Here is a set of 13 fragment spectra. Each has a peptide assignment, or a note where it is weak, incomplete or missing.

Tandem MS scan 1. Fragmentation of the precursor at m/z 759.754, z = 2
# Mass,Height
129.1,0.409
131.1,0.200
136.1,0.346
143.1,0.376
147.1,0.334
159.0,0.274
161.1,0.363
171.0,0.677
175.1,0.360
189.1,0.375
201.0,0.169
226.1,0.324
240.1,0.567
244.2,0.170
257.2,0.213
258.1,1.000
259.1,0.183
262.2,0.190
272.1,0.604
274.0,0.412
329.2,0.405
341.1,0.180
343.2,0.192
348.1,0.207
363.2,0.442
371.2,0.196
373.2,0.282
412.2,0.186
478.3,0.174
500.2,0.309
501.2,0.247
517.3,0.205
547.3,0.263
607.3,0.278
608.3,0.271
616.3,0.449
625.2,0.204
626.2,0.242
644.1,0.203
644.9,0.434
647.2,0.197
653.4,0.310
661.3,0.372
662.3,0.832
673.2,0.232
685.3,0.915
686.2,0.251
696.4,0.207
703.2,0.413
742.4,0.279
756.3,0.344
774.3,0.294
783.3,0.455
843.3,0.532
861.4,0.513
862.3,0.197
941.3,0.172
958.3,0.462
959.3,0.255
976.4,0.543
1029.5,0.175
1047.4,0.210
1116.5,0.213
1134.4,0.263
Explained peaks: no ion series assigned
Top candidate: unassigned
Neutral mass: 1517.493 Da

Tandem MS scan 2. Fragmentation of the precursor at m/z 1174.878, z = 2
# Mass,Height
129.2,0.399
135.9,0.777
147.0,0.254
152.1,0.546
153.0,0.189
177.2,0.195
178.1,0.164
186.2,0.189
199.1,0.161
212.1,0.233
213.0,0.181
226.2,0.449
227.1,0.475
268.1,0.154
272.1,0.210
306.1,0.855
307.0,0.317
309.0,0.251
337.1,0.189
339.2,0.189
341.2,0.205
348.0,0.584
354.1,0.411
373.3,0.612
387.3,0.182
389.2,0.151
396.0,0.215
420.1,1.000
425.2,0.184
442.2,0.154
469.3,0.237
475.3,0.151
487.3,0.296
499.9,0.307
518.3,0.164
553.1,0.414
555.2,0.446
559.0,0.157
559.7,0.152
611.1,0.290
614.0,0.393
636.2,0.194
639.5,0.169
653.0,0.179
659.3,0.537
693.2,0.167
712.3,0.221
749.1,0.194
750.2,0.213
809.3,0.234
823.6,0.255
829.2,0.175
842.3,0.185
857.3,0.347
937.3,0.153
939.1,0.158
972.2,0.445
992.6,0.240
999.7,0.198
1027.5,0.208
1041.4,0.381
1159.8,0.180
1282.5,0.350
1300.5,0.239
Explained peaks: no ion series assigned
Top candidate: unknown
Neutral mass: 2347.741 Da

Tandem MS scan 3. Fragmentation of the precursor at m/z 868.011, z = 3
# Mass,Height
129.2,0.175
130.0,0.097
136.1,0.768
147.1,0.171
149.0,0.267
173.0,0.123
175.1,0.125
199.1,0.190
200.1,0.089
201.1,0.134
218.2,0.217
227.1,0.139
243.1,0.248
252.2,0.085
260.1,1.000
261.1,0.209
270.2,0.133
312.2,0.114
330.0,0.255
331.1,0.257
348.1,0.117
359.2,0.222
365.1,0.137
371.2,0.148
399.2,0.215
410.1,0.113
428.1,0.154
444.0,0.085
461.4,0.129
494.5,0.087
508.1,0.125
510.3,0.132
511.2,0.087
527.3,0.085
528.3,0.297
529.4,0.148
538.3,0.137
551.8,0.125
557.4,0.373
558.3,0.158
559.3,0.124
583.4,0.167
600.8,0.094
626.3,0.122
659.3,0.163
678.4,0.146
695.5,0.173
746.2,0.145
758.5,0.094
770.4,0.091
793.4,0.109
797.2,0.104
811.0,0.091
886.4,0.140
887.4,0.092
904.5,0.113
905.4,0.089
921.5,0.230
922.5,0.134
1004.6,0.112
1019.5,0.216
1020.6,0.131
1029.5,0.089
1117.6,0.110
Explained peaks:
y1-H2O: 129.2
y1: 147.1
y2-NH3: 201.1
y2: 218.2
b2-NH3: 243.1
b2: 260.1
y3 or a3: 331.1
b3: 359.2
y5: 557.4
y5 13C: 558.3
y6-H3PO4: 626.3
y13²⁺ or y7-H3PO4: 793.4
b8: 886.4
b8 13C: 887.4
y9-H3PO4: 1019.5
y9-H3PO4 13C: 1020.6
Top candidate: MQVPTAEEMSSLT[Phospho]PES[Phospho]S[Phospho]PELAK (0.85); MQVPTAEEMSS[Phospho]LTPES[Phospho]S[Phospho]PELAK (0.05)
Formula: C99H167N24O47P3S2
Intensity explained: 34%
Protein match: Serine/threonine-protein kinase BRSK1 (Brsk1, Q5RJI5)
Neutral mass: 2601.011 Da

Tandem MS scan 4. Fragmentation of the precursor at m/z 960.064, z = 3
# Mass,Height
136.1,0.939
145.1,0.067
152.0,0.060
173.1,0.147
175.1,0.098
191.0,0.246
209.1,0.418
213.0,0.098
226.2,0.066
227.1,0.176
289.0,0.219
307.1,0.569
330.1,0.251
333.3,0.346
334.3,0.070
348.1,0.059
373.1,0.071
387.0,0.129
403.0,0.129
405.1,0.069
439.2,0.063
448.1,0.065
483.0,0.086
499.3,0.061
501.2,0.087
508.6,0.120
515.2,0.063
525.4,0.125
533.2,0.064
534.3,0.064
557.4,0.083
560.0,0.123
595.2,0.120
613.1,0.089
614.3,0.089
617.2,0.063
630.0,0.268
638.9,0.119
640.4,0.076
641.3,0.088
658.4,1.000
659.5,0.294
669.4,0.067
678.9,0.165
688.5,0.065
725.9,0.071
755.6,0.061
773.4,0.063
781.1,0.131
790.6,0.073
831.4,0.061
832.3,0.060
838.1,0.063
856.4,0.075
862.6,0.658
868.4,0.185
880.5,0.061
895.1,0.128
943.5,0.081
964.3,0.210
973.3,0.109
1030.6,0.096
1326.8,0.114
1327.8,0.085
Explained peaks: no ion series assigned
Top candidate: not identified
Neutral mass: 2877.170 Da

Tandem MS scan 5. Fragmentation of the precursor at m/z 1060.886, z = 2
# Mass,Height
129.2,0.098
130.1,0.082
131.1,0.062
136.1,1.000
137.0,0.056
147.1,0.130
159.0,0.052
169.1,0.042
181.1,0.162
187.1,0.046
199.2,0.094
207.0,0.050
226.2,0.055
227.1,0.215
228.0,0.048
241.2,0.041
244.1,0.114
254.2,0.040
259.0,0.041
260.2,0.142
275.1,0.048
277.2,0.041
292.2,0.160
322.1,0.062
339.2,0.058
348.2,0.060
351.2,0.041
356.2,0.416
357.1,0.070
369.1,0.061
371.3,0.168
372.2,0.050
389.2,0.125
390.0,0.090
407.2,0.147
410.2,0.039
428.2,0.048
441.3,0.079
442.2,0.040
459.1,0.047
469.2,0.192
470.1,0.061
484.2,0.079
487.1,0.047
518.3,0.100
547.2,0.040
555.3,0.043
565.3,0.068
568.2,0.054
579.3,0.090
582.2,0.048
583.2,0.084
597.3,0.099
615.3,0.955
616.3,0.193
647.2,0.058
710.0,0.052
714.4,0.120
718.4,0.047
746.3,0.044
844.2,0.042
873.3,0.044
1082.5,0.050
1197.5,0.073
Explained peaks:
y1-H2O: 129.2
Y immonium: 136.1
y1: 147.1
b2: 159.0
y2: 260.2
b3: 322.1
y3-H2O: 371.3
y3: 389.2
y4: 518.3
b5-H2O: 547.2
b5: 565.3
y5-H2O: 597.3
y5: 615.3
y5 13C: 616.3
y6: 714.4
Top candidate: SAYQDYDS[Phospho]DS[Phospho]DVPEELK (0.75); SAYQDY[Phospho]DSDS[Phospho]DVPEELK (0.10); SAYQDY[Phospho]DS[Phospho]DSDVPEELK (0.10)
Protein match: Syndetin (Vps50, Q8CI71)
Neutral mass: 2119.757 Da

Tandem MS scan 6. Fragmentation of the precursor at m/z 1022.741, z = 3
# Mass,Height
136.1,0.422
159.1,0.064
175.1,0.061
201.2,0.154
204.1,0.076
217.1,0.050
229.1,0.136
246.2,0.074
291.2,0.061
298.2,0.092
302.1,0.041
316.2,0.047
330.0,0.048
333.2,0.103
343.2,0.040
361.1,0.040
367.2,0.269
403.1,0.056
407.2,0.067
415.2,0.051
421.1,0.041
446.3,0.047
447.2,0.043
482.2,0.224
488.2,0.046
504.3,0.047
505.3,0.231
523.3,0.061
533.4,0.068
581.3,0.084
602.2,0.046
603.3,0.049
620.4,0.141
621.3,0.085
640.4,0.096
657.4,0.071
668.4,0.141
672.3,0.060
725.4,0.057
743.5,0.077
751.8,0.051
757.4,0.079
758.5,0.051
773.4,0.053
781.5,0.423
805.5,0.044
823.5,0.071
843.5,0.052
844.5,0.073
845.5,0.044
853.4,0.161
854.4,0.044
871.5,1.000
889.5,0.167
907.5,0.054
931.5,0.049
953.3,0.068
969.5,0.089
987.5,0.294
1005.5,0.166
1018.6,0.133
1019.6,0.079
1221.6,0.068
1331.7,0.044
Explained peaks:
y1: 175.1
a2: 201.2
b2: 229.1
y2: 246.2
b3-H2O: 298.2
y3: 333.2
y4: 446.3
y5: 533.4
y6-NH3: 603.3
y6: 620.4
y19³⁺: 668.4
y15-H3PO4²⁺: 751.8
y7: 757.4
y7 13C: 758.5
y8: 844.5
y8 13C: 845.5
y9: 931.5
y10: 1018.6
Top candidate: VESASMTGDSVSEADGNES[Phospho]DSSSHSSLSAR (0.60); VESAS[Phospho]MTGDSVSEADGNESDSSSHSSLSAR (0.10); VESASMTGDSVS[Phospho]EADGNESDSSSHSSLSAR (0.10); VESASMTGDS[Phospho]VSEADGNESDSSSHSSLSAR (0.05)
Protein match: Golgin subfamily A member 3 (Golga3, P55937)
Neutral mass: 3065.201 Da

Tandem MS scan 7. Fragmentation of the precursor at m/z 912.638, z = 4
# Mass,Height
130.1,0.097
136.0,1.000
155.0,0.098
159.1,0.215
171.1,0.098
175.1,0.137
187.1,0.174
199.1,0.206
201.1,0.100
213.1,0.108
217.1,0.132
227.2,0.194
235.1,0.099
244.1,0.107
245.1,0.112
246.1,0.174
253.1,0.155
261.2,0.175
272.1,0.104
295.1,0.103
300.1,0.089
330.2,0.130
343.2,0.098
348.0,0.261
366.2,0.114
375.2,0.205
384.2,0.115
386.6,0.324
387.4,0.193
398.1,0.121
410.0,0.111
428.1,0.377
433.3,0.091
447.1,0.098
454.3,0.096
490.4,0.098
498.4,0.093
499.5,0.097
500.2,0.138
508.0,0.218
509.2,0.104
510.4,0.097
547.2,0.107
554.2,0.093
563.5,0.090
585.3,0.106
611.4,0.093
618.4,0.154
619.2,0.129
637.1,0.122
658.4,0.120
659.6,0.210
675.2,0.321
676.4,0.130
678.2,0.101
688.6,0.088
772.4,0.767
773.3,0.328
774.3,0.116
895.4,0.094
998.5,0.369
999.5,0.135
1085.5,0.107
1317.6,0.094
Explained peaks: no ion series assigned
Top candidate: no reliable match
Neutral mass: 3646.523 Da

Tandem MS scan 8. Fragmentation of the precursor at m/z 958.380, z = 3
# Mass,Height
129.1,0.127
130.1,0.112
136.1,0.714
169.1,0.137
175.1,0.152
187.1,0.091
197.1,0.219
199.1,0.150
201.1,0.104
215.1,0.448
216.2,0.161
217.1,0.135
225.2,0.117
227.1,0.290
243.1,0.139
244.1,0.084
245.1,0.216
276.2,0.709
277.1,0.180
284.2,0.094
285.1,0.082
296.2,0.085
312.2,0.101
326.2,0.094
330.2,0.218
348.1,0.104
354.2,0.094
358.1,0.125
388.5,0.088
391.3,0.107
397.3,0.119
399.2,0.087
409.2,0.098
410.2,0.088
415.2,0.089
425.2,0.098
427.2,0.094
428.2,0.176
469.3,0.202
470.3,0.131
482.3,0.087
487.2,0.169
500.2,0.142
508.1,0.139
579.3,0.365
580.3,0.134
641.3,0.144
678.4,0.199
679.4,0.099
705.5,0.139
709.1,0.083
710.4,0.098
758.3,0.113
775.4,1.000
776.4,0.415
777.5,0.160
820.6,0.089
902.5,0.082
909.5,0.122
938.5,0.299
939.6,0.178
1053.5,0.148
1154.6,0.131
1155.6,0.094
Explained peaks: no ion series assigned
Top candidate: no peptide assigned
Neutral mass: 2872.118 Da

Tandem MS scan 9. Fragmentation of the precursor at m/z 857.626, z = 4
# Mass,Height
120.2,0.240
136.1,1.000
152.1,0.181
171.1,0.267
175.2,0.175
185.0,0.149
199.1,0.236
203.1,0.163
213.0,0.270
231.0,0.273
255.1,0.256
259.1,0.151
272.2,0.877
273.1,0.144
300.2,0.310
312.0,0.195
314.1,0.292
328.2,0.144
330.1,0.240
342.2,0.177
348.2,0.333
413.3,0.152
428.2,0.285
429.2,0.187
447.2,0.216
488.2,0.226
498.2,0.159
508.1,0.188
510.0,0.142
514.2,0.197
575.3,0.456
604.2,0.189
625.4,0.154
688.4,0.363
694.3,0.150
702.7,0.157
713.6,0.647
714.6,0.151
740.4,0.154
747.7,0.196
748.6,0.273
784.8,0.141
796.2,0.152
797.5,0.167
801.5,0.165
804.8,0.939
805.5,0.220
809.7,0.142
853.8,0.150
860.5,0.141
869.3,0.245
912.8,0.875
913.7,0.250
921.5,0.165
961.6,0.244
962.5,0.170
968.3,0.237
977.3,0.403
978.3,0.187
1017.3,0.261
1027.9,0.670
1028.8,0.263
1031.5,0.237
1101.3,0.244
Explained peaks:
F immonium: 120.2
b2-H2O: 171.1
y1: 175.2
y2-NH3: 255.1
y2: 272.2
b3-H2O: 300.2
b4: 447.2
y4: 488.2
y5: 575.3
y6: 688.4
y12²⁺: 713.6
b7-H2O: 796.2
b14²⁺: 797.5
y7: 801.5
y14-H3PO4²⁺: 804.8
b16-H3PO4²⁺ or y15-H3PO4²⁺: 869.3
y16-H3PO4²⁺: 912.8
y16²⁺: 961.6
y17-H3PO4²⁺: 977.3
y18-H3PO4²⁺: 1027.9
b10-H3PO4: 1031.5
y19-H3PO4²⁺ or a10: 1101.3
Top candidate: STEES[Phospho]LSEDAFTESELS[Phospho]PIREELLSSEPR (0.30); STEESLS[Phospho]EDAFTESELS[Phospho]PIREELLSSEPR (0.25); S[Phospho]TEESLSEDAFTESELS[Phospho]PIREELLSSEPR (0.20); ST[Phospho]EESLSEDAFTESELS[Phospho]PIREELLSSEPR (0.20)
Protein match: Oxidation resistance protein 1 (Oxr1, Q4KMM3)
Neutral mass: 3426.475 Da

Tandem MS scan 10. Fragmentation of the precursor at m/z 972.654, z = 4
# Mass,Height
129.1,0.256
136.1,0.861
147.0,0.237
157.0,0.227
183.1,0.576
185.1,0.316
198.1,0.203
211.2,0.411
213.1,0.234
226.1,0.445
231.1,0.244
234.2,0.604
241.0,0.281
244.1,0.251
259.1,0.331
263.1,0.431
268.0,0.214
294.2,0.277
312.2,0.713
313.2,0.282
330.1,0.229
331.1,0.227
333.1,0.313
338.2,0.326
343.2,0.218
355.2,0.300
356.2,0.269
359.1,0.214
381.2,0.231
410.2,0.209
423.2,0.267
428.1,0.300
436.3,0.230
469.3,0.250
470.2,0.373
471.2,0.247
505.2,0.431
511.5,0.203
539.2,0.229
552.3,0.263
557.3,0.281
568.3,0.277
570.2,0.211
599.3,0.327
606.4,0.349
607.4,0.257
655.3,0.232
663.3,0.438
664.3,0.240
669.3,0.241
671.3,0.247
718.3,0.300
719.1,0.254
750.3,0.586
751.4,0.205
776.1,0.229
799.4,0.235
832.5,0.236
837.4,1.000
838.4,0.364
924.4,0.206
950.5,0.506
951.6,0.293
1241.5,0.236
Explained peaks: no ion series assigned
Top candidate: unknown
Neutral mass: 3886.587 Da

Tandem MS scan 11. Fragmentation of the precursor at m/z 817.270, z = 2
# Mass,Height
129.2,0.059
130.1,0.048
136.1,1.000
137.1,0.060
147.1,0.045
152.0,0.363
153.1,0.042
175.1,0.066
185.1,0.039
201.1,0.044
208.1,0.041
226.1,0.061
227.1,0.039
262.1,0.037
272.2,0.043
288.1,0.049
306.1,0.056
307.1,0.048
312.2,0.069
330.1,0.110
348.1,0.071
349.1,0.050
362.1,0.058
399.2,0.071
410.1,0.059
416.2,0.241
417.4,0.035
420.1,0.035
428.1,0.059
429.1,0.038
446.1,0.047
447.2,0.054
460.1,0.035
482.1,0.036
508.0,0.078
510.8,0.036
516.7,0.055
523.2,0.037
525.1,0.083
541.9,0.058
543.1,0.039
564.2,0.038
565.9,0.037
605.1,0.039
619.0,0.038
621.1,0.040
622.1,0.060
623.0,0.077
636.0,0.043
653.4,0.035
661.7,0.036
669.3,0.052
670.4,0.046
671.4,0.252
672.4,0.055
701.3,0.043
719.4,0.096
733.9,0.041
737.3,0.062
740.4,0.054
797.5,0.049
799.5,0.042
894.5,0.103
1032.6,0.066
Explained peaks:
Y immonium: 136.1
y1: 175.1
y2: 262.1
y4: 416.2
y4 13C: 417.4
a4: 447.2
y7-H2O: 653.4
y7: 671.4
y7 13C: 672.4
y8-H3PO4: 740.4
y9-H3PO4: 797.5
y10-H3PO4: 894.5
Top candidate: SGYS[Phospho]S[Phospho]PGS[Phospho]PGTPGSR (0.50); S[Phospho]GYSS[Phospho]PGS[Phospho]PGTPGSR (0.25); S[Phospho]GYS[Phospho]SPGS[Phospho]PGTPGSR (0.15)
Protein match: Microtubule-associated protein tau (Mapt, P10637)
Neutral mass: 1632.525 Da

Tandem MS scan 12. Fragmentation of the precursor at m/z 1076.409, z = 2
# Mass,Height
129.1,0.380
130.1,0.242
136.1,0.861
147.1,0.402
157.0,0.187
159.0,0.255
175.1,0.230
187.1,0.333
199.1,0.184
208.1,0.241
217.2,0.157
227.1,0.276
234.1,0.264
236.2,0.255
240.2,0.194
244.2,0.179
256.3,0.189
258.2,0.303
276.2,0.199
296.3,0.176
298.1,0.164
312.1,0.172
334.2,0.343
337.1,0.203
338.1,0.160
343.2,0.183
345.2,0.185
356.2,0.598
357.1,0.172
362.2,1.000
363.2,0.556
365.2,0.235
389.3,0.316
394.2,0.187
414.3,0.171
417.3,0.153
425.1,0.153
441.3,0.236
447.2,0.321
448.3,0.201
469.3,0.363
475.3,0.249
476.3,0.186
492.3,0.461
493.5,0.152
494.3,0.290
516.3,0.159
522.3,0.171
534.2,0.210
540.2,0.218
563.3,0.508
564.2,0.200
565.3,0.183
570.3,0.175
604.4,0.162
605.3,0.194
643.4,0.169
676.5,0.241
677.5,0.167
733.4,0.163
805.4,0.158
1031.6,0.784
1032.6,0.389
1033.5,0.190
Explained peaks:
y1-H2O: 129.1
y1: 147.1
b2: 187.1
y2-H2O: 258.2
y2: 276.2
b4-H2O: 343.2
y3: 389.3
y4: 492.3
y4 13C: 493.5
y9²⁺: 516.3
y5: 563.3
y5 13C: 564.2
y6: 676.5
y7: 805.4
y9: 1031.6
y9 13C: 1032.6
Top candidate: GESSAS[Phospho]S[Phospho]PEEPEEIACLEK (0.40); GESS[Phospho]ASS[Phospho]PEEPEEIACLEK (0.20); GES[Phospho]SASS[Phospho]PEEPEEIACLEK (0.20); GES[Phospho]SAS[Phospho]SPEEPEEIACLEK (0.05)
Protein match: A-kinase anchor protein 12 (Akap12, Q9WTQ5)
Neutral mass: 2150.803 Da

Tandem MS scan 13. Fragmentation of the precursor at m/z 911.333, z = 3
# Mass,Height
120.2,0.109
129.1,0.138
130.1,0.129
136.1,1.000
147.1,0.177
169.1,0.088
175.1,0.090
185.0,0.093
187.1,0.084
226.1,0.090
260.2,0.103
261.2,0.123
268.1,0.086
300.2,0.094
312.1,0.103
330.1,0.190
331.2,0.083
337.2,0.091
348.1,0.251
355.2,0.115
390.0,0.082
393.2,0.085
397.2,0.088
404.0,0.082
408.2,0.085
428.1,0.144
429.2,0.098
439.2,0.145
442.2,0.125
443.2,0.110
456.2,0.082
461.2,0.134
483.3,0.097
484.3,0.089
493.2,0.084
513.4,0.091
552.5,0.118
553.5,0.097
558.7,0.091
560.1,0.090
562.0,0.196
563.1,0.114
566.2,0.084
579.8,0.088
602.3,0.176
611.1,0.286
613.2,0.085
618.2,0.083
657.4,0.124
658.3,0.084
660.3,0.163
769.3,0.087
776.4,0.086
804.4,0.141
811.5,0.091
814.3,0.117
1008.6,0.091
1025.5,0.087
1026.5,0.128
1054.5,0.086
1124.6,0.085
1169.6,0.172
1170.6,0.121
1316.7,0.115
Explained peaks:
F immonium: 120.2
y1-H2O: 129.1
Y immonium: 136.1
y1: 147.1
b2: 226.1
y5-H3PO4: 461.2
b7: 657.4
y12²⁺: 660.3
b8: 804.4
a10: 1026.5
b10: 1054.5
b11: 1169.6
b11 13C: 1170.6
b12: 1316.7
Top candidate: KPGDGDSFYSDFPPGGS[Phospho]T[Phospho]NSAS[Phospho]SSK (0.15); KPGDGDSFYSDFPPGGS[Phospho]T[Phospho]NS[Phospho]ASSSK (0.15); KPGDGDSFYSDFPPGGS[Phospho]TNS[Phospho]AS[Phospho]SSK (0.10); KPGDGDSFYSDFPPGGS[Phospho]T[Phospho]NSASSS[Phospho]K (0.10)
Neutral mass: 2730.977 Da

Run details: The sample material stems from Mus musculus. Note that the instrument was Orbitrap Fusion Lumos. Fragments were measured at unit resolution, so match them within 0.5 m/z.